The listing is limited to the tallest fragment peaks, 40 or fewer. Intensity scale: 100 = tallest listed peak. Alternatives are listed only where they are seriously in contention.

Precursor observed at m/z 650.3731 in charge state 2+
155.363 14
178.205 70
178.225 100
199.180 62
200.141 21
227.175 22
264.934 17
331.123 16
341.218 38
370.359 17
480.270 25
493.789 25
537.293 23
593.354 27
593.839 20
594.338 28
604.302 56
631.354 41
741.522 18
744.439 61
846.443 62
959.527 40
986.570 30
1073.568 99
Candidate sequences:
1) LLNLK[+114.0429]NDSLR	0.99
Explained intensity: 46% | Backbone bonds with an ion: 4 of 9 | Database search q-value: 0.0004 | Precursor neutral mass: 1298.732 Da | Stretches of unproven order: N6-R10
Peaks accounted for: 199.180 -> a2, 227.175 -> b2, 341.218 -> b3, 480.270 -> y7^2, 537.293 -> y8^2, 604.302 -> y5, 846.443 -> y6, 959.527 -> y7, 1073.568 -> y8

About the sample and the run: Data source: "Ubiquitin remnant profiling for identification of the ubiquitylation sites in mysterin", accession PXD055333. The analysed material came from Homo sapiens. Sample details: strain: HEK293T; material: cells; genotype: mysterin ATPase mutant (K2426A/K2775A) overexpression; extract: K-ε-GG ubiquitin remnant peptide enrichment. Enzyme: trypsin. Instrument: Orbitrap Fusion Lumos (fragmentation by HCD).